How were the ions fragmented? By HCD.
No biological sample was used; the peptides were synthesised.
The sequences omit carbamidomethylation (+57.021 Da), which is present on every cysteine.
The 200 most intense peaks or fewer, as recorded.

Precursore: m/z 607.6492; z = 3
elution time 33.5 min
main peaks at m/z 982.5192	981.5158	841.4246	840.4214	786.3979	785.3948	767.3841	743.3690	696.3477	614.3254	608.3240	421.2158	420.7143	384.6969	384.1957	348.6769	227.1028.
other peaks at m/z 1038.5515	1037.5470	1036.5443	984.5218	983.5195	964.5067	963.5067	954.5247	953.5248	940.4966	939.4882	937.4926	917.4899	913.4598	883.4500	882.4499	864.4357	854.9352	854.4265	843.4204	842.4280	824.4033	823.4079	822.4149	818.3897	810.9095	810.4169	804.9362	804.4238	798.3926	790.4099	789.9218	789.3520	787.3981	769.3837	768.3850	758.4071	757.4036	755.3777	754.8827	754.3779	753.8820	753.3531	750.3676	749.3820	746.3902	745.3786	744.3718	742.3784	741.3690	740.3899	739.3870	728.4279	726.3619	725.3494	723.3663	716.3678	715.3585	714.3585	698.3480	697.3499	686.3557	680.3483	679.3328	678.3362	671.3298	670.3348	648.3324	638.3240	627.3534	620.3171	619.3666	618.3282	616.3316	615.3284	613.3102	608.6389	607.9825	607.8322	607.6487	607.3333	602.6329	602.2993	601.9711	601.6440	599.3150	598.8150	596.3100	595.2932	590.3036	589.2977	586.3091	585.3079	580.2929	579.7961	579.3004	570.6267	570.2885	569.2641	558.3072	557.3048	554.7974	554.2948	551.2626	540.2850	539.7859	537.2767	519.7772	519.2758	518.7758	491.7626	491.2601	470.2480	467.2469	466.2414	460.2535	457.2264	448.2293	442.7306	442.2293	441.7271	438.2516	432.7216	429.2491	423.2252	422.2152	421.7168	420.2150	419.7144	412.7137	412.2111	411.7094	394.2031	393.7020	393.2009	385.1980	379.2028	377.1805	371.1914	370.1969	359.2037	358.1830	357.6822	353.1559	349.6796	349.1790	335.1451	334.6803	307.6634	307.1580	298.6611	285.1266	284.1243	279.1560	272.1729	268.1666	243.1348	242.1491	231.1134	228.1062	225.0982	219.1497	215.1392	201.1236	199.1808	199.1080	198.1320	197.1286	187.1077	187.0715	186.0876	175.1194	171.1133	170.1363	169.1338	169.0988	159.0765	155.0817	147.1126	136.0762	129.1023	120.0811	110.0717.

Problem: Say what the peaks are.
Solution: 110.0717 (immonium H), 120.0811 (immonium F), 155.0817 (int(GP)), 159.0765 (int(EG-CO)), 169.0988 (int(AP)), 169.1338 (int(PV-CO)), 170.1363 (int(PV-CO) 13C), 171.1133 (int(PT-CO)), 175.1194 (y1), 187.0715 (int(EG)), 197.1286 (int(PV)), 198.1320 (int(PV) 13C), 199.1080 (int(PT)), 225.0982 (b2), 227.1028 (int(PE)), 228.1062 (int(PE) 13C), 242.1491 (int(QL)), 268.1666 (int(APV)), 272.1729 (y2), 279.1560 (y5++), 284.1243 (int(PEG)), 285.1266 (int(PEG) 13C), 298.6611 (y6-H2O++), 307.1580 (b5++), 307.6634 (y6++), 335.1451 (b3-H2O), 348.6769 (b6-H2O++), 349.1790 (b6-H2O++ 13C), 349.6796 (b6-H2O++ 13C2), 353.1559 (b3), 357.6822 (b6++), 358.1830 (b6++ 13C), 359.2037 (y3), 384.1957 (b7-H2O++), 384.6969 (b7-H2O++ 13C), 385.1980 (b7-H2O++ 13C2), 393.2009 (b7++), 393.7020 (b7++ 13C), 394.2031 (b7++ 13C2), 411.7094 (y8-H2O++), 412.2111 (y8-H2O++ 13C), 412.7137 (y8-H2O++ 13C2), 420.7143 (y8++), 421.2158 (y8++ 13C), 421.7168 (y8++ 13C2), 422.2152 (y8++ 13C3), 423.2252 (int(PVPE)), 432.7216 (b8-H2O++), 441.7271 (b8++), 442.2293 (b8++ 13C), 442.7306 (b8++ 13C2), 448.2293 (b4-H2O), 460.2535 (y4), 466.2414 (b4), 467.2469 (b4 13C), 470.2480 (y9++), 491.2601 (b9++), 491.7626 (b9++ 13C), 518.7758 (y10++), 519.2758 (y10++ 13C), 519.7772 (y10++ 13C2), 539.7859 (b10++), 540.2850 (b10++ 13C), 554.2948 (y11++), 554.7974 (y11++ 13C), 557.3048 (y5), 558.3072 (y5 13C), 595.2932 (b5-H2O), 596.3100 (y6-H2O), 601.6440 (parent-H2O+++), 601.9711 (parent-NH3+++), 607.6487 (parent+++), 607.9825 (parent+++ 13C), 613.3102 (b5), 614.3254 (y6), 615.3284 (y6 13C), 616.3316 (y6 13C2), 696.3477 (b6-H2O), 697.3499 (b6-H2O 13C), 698.3480 (b6-H2O 13C2), 714.3585 (b6), 715.3585 (b6 13C), 716.3678 (b6 13C2), 743.3690 (y7), 744.3718 (y7 13C), 745.3786 (y7 13C2), 757.4036 (a7), 758.4071 (a7 13C), 767.3841 (b7-H2O), 768.3850 (b7-H2O 13C), 769.3837 (b7-H2O 13C2), 785.3948 (b7), 786.3979 (b7 13C), 787.3981 (b7 13C2), 789.9218 (y15-H2O++), 790.4099 (y15-NH3++), 822.4149 (y8-H2O), 840.4214 (y8), 841.4246 (y8 13C), 842.4280 (y8 13C2), 864.4357 (b8-H2O), 882.4499 (b8), 883.4500 (b8 13C), 939.4882 (y9), 940.4966 (y9 13C), 953.5248 (a9), 954.5247 (a9 13C), 963.5067 (b9-H2O), 964.5067 (b9-H2O 13C), 981.5158 (b9), 982.5192 (b9 13C), 983.5195 (b9 13C2), 984.5218 (b9 13C3), 1036.5443 (y10), 1037.5470 (y10 13C), 1038.5515 (y10 13C2)

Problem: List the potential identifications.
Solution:
- HSQLFTAPVPEGPTSPR (0.99)